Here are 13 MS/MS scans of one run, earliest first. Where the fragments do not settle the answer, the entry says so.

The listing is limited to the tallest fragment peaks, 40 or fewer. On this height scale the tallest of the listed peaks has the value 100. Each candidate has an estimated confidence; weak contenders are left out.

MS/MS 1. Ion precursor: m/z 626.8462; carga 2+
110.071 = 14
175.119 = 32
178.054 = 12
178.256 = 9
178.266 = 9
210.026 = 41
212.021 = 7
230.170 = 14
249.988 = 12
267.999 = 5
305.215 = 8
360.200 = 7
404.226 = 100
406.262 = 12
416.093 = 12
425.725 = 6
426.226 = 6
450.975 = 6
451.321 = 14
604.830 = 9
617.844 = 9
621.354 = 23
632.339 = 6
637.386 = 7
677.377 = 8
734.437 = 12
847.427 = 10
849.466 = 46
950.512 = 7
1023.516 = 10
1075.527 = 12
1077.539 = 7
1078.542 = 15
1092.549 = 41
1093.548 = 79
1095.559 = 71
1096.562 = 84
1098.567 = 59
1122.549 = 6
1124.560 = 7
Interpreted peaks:
  175.119 y_1
  632.339 y_5
  847.427 y_7
  406.262 b_1
  621.354 b_3
  734.437 b_4
  950.512 b_6
  617.844 parent-H2O^2+
  305.215 tag ion
Putative peptide: (tmtpro)-TSQLESQR
How sure: 65%
Neutral mass: 1251.678 Da

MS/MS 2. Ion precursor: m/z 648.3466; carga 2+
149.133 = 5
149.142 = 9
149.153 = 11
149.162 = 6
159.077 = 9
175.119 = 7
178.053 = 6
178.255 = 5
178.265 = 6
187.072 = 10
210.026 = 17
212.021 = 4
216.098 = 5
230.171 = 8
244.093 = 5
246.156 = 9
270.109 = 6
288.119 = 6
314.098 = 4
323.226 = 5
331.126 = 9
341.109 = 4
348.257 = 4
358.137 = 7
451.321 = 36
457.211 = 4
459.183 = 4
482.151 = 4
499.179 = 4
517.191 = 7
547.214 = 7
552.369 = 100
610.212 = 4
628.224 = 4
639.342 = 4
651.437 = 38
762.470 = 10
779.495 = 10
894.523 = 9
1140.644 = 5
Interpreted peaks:
  451.321 y_1
  552.369 y_2
  651.437 y_3
  779.495 y_4
  894.523 y_5
  187.072 b_2
  288.119 b_3
  517.191 b_5
  762.470 y_4-NH3
  270.109 b_3-H2O
  499.179 b_5-H2O
  628.224 b_6-NH3
  159.077 a_2
  639.342 parent-H2O^2+
  216.098 int. TN
  244.093 int. DQ
  331.126 int. TND
  358.137 int. NDQ
  459.183 int. TNDQ
Putative peptide: DATNDQVTK(tmtpro)
How sure: 99%
Neutral mass: 1294.679 Da

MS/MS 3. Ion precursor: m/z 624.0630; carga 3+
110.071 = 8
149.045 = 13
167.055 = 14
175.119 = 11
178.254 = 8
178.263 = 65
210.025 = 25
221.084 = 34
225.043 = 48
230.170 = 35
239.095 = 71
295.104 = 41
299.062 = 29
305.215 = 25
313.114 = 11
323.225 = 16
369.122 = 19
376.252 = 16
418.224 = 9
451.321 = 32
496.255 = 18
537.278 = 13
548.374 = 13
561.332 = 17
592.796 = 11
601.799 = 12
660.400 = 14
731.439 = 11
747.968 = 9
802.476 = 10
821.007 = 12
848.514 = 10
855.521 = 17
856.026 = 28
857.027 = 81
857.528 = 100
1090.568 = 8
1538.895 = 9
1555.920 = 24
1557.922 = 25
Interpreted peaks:
  451.321 y_1
  747.968 y_9^2+
  376.252 b_1
  561.332 b_3
  660.400 b_4
  731.439 b_5
  802.476 b_6
  305.215 tag ion
Putative peptide: (tmtpro)-AGQVAAANK(tmtpro)K(tmtpro)
How sure: 90%
Neutral mass: 1869.167 Da

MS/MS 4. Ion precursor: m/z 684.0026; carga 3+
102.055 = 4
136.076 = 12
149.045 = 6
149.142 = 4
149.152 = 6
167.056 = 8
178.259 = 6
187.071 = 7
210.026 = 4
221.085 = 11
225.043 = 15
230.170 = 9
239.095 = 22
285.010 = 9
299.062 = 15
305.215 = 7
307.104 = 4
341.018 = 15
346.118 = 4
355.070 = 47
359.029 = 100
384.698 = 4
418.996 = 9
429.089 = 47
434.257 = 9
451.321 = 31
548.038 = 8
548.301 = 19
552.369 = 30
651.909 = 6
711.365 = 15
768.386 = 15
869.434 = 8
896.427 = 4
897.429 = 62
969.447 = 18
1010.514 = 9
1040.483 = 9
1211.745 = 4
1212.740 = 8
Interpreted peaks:
  451.321 y_1
  552.369 y_2
  969.447 y_5
  1040.483 y_6
  434.257 b_1
  548.301 b_2
  711.365 b_3
  768.386 b_4
  897.429 b_5
  1010.514 b_6
  869.434 a_5
  102.055 immonium E
  136.076 immonium Y
  305.215 tag ion
Putative peptide: (tmtpro)-ENYGELAD(-h2o)C(cam)C(cam)TK(tmtpro)
How sure: 90%
Neutral mass: 2048.986 Da

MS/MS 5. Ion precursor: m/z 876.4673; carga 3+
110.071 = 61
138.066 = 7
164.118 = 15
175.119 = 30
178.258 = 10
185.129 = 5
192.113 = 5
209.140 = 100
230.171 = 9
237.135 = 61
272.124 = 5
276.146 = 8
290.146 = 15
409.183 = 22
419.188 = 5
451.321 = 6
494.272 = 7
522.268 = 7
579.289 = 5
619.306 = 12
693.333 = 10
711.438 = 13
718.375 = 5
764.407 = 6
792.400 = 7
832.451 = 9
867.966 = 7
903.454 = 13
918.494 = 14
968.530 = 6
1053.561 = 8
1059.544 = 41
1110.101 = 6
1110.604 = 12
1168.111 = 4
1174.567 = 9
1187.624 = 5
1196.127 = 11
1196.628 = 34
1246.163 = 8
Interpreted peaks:
  175.119 y_1
  290.146 y_2
  419.188 y_3
  619.306 y_5
  718.375 y_6
  903.454 y_8
  1059.544 y_10
  1174.567 y_11
  832.451 y_13^2+
  867.966 y_14^2+
  918.494 y_15^2+
  1053.561 y_18^2+
  1110.101 y_19^2+
  1196.127 y_21^2+
  237.135 b_2
  409.183 b_4
  522.268 b_5
  579.289 b_6
  693.333 b_7
  792.400 b_8
  1187.624 y_21-NH3^2+
  276.146 b_3-H2O
  209.140 a_2
  494.272 a_5
  764.407 a_8
  272.124 int. VGD
  110.071 immonium H
  1110.604 y_19^2+ 13C
Putative peptide: HVGDLGNVTAGK(tmtpro)DGVANVSIEDR
How sure: 99%
Neutral mass: 2626.380 Da

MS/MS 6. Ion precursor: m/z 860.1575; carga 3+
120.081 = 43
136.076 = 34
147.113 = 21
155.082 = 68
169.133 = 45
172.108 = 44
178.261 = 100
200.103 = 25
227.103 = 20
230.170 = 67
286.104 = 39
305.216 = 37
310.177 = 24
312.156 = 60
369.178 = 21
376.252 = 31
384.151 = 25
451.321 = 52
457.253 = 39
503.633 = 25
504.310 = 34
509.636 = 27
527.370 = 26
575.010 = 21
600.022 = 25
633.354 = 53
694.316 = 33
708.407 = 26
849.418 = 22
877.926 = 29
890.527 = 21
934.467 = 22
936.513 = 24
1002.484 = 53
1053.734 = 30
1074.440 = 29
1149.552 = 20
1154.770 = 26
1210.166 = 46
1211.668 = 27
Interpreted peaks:
  451.321 y_1
  1053.734 y_4
  527.370 y_4^2+
  1154.770 y_5
  376.252 b_1
  504.310 b_3
  633.354 b_4
  1002.484 b_8
  1149.552 b_9
  120.081 immonium F
  305.216 tag ion
Putative peptide: (tmtpro)-AGAESD(-h2o)GQFQFTGIK(tmtpro)K(tmtpro)
How sure: 60%
Competing matches: (tmtpro)-AGAES(-h2o)DGQFQFTGIK(tmtpro)K(tmtpro) (25%)
Neutral mass: 2577.451 Da

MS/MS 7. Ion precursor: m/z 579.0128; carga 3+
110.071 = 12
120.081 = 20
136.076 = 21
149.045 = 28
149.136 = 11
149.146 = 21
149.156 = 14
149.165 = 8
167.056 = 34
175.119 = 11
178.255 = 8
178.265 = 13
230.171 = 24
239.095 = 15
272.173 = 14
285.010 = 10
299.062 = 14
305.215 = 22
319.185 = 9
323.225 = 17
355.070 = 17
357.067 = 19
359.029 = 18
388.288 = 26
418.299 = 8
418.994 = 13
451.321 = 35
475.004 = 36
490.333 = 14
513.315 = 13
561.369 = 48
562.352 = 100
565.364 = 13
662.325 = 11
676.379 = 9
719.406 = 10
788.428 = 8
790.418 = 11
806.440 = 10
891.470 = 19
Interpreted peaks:
  175.119 y_1
  272.173 y_2
  513.315 y_4
  676.379 y_5
  790.418 y_6
  891.470 y_7
  490.333 b_2
  136.076 immonium Y
  305.215 tag ion
Putative peptide: GK(tmtpro)LGALTNYLQPR
How sure: 90%
Neutral mass: 1734.017 Da

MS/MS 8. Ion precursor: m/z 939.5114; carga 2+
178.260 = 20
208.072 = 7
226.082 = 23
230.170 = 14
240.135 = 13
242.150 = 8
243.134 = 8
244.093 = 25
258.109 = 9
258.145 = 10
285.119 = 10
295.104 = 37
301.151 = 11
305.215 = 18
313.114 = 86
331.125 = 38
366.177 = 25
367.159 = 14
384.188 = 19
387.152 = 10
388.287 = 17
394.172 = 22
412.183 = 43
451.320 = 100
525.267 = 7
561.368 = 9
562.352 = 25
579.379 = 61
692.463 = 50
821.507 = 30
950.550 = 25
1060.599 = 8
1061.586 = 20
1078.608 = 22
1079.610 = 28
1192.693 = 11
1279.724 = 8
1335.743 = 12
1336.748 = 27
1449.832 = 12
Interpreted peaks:
  451.320 y_1
  579.379 y_2
  692.463 y_3
  821.507 y_4
  950.550 y_5
  1078.608 y_6
  1335.743 y_9
  244.093 b_2
  331.125 b_3
  561.368 y_2-H2O
  562.352 y_2-NH3
  1060.599 y_6-H2O
  1061.586 y_6-NH3
  226.082 b_2-H2O
  313.114 b_3-H2O
  412.183 b_4-H2O
  525.267 b_5-H2O
  240.135 int. LGS-H2O
  242.150 int. IQ
  243.134 int. EL
  258.109 int. QE
  258.145 int. LGS
  301.151 int. NSV
  387.152 int. QEE
  305.215 tag ion
  1079.610 y_6 13C
Putative peptide: ENSVLGSIQEELQK(tmtpro)
How sure: 99%
Neutral mass: 1877.008 Da

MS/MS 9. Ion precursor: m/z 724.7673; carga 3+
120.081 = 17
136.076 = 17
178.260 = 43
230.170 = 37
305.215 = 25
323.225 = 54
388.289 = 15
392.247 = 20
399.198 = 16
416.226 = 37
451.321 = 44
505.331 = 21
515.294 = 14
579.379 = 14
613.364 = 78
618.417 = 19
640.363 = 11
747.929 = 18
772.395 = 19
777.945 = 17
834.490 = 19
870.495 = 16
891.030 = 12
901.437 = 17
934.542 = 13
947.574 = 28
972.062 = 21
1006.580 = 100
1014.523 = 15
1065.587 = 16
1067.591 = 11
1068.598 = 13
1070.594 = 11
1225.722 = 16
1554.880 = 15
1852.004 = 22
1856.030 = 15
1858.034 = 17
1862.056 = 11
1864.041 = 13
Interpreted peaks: nothing assigned
Putative peptide: no reliable match
Neutral mass: 2171.280 Da

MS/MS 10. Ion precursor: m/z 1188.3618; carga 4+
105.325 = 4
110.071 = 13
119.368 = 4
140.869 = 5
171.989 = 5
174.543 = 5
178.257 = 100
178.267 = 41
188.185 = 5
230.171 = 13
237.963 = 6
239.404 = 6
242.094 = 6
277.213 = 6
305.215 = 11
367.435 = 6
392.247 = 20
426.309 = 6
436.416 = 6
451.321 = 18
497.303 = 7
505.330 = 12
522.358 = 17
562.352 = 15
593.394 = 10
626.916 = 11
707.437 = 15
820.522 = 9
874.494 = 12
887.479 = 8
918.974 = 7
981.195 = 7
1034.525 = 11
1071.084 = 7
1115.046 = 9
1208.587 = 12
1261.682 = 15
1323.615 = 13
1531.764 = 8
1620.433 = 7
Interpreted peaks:
  451.321 y_1
  522.358 y_2
  593.394 y_3
  707.437 y_4
  820.522 y_5
  626.916 y_6^2+
  1071.084 y_13^2+
  1261.682 y_17^2+
  392.247 b_1
  505.330 b_2
  562.352 b_3
  874.494 b_6
  1034.525 b_7
  1208.587 b_9
  1323.615 b_10
  110.071 immonium H
  305.215 tag ion
Putative peptide: (tmtpro)-SLGPNTC(cam)SSN(deam)GSSLYFIHGPNLYC(cam)YSSIDK(tmtpro)LNAAK(tmtpro) at M+1
How sure: 90%
Neutral mass: 4749.418 Da (M+1 peak)

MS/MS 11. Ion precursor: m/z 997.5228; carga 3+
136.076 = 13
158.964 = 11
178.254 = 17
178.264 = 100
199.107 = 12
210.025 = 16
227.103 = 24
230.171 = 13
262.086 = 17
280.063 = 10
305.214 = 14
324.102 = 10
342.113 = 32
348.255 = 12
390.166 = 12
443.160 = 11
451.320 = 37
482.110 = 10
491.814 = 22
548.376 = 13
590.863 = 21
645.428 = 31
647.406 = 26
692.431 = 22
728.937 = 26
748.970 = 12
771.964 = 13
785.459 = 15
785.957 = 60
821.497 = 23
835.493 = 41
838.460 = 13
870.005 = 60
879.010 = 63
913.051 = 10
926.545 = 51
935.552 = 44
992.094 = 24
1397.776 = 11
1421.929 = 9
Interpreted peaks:
  342.113 y_2
  443.160 y_3
  491.814 b_4^2+
  590.863 b_6^2+
  647.406 b_7^2+
  728.937 b_8^2+
  785.957 b_9^2+
  835.493 b_10^2+
  879.010 b_11^2+
  935.552 b_12^2+
  992.094 b_13^2+
  324.102 y_2-H2O
  870.005 b_11-H2O^2+
  926.545 b_12-H2O^2+
  199.107 int. PT
  262.086 int. TC(cam)
  136.076 immonium Y
  305.214 tag ion
Putative peptide: (tmtpro)-STGK(tmtpro)PTLYNVSLIM(ox)SDTGGTC(cam)Y at M+1
How sure: 90%
Neutral mass: 2989.547 Da (M+1 peak)

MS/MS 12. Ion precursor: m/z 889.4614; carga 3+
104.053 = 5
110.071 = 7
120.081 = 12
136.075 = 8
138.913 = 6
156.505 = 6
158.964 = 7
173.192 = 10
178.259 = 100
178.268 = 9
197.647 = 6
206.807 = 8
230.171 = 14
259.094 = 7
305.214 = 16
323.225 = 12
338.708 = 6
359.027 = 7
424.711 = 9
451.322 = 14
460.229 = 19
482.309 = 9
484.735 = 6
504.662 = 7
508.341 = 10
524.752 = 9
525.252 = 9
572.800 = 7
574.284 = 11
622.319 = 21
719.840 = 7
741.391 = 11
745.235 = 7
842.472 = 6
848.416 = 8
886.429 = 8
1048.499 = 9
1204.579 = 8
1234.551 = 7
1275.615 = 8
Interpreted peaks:
  482.309 y_4
  622.319 b_3
  848.416 b_5
  1048.499 b_7
  104.053 immonium M
  136.075 immonium Y
  305.214 tag ion
Putative peptide: (tmtpro)-AMDPEAEVLLAYEM(ox)NGQPLPR at M+2
How sure: 55%
Neutral mass: 2665.362 Da (M+2 peak)

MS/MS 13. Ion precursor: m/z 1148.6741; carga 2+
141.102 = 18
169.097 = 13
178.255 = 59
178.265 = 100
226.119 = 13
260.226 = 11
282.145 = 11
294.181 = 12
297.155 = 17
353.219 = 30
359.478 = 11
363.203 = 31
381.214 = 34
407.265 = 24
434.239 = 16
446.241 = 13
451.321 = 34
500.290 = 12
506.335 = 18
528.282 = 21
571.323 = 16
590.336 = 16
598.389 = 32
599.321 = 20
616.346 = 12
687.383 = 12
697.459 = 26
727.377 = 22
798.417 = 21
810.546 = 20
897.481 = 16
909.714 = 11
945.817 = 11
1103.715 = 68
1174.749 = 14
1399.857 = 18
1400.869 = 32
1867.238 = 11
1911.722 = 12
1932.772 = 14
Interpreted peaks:
  451.321 y_1
  598.389 y_2
  697.459 y_3
  810.546 y_4
  1103.715 y_7
  1174.749 y_8
  1399.857 y_10
  169.097 b_2
  599.321 b_6
  798.417 b_8
  897.481 b_9
  434.239 b_5-H2O
  141.102 a_2
  571.323 a_6
  282.145 int. PPS
  294.181 int. PPV
  297.155 int. PQA
  381.214 int. PPSV
  407.265 int. PPVL
  446.241 int. VFAQ
  506.335 int. PPVLV
  528.282 int. PPSVF
Putative peptide: APPSVFAQVPQAPPVLVFK(tmtpro)
How sure: 99%
Neutral mass: 2295.334 Da

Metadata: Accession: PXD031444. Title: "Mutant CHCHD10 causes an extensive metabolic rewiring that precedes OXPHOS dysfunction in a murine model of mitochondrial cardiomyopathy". Sample organism: Mus musculus. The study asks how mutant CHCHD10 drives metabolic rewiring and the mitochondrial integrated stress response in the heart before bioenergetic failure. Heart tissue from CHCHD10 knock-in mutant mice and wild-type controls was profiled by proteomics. The sample: material: heart. The digestion used trypsin. Which instrument and fragmentation? Orbitrap Fusion Lumos and HCD.